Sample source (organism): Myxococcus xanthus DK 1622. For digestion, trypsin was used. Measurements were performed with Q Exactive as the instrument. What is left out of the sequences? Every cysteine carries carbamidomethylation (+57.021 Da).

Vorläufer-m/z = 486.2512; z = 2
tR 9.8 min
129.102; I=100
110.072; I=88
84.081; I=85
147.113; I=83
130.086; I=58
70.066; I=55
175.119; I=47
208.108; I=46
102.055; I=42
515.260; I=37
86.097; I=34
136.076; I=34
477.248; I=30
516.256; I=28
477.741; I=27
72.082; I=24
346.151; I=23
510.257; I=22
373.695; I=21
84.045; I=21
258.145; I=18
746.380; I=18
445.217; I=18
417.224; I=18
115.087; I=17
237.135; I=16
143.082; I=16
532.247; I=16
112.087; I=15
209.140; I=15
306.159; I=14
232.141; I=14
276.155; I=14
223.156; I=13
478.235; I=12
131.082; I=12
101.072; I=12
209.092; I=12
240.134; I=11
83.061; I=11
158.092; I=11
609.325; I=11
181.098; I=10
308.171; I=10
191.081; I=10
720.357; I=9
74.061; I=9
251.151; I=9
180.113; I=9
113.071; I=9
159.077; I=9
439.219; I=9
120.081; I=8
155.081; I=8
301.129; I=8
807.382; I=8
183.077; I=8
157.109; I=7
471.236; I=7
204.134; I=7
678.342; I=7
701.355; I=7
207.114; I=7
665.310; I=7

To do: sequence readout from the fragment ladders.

Neutral precursor mass: 970.488 Da, from m/z 486.2512 at charge 2+.

With water plus a proton (19.018) as the starting point, the y ladder from the C-terminus reads:
y1 147.113: +128.095 = K
y2 276.155: +129.042 = E
y3 439.219: +163.064 = Y
y4 510.257: +71.038 = A
y5 609.325: +99.068 = V
y6 746.380: +137.055 = H
Mass difference, last y ion to MH+: 225.12 = possibly P + Q

Putting the steps together: (225.12 Da)HVAYEK. This is not a full sequence.

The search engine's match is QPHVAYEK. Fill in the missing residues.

Gap 225.12 -> QP (225.111)
Total: 970.487 Da calculated, 970.488 Da from the precursor.

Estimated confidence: 0.99
Matched peaks: {"70.066": "P immonium", "72.082": "V immonium", "84.045": "E-H2O immonium", "84.081": "K-NH3 immonium", "101.072": "a1", "102.055": "E immonium", "110.072": "H immonium", "129.102": "y1-H2O", "130.086": "y1-NH3", "136.076": "Y immonium", "147.113": "y1", "208.108": "b2-H2O", "209.092": "b2-NH3", "209.140": "internal HV-CO", "237.135": "internal HV", "258.145": "y2-H2O", "276.155": "y2", "308.171": "internal HVA", "346.151": "b3-NH3", "373.695": "y6²⁺", "439.219": "y3", "445.217": "b4-NH3", "471.236": "internal HVAY", "477.248": "p-H2O²⁺", "477.741": "p-NH3²⁺", "510.257": "y4", "516.256": "b5-NH3", "609.325": "y5", "678.342": "b6-H2O", "746.380": "y6", "807.382": "b7-H2O"}